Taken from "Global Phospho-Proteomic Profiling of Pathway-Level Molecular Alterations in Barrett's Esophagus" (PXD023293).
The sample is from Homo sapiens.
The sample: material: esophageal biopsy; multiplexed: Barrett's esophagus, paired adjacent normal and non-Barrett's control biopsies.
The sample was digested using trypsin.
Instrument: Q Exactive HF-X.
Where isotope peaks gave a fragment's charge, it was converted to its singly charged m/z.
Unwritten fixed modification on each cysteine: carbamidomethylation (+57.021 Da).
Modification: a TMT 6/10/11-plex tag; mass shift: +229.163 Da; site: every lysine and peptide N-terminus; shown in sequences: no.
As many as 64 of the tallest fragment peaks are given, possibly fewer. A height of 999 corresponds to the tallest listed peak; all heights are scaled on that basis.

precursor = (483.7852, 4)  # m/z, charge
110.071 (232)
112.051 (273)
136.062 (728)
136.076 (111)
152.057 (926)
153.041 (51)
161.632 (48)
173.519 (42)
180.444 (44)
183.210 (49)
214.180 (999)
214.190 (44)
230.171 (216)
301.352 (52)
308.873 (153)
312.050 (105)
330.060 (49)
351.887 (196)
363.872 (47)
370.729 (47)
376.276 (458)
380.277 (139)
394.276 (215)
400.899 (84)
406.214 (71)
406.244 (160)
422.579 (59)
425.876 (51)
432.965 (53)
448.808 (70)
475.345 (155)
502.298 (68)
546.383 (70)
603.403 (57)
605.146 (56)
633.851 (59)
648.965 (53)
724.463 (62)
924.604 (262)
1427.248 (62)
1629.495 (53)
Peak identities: 376.276 (y1) | 924.604 (b4) | 110.071 (immonium H) | 230.171 (intact tag) | 394.276 (b3++) | 351.887 (b5+++) | 475.345 (y2) | 308.873 (b4+++) | 400.899 (b6+++) | 546.383 (y3) | 603.403 (y4)
Assignment: SKLHEM(+15.99)EGAVK, 0.99
Modifications: oxidation on M6; Formula: C76[13C]12H149N18[15N]3O24S; Precursor error: -0.1 ppm; Backbone bonds with an ion: 8 of 10; Protein: Myosin-11 (MYH11, P35749); Residues whose order the peaks leave open: S1-L3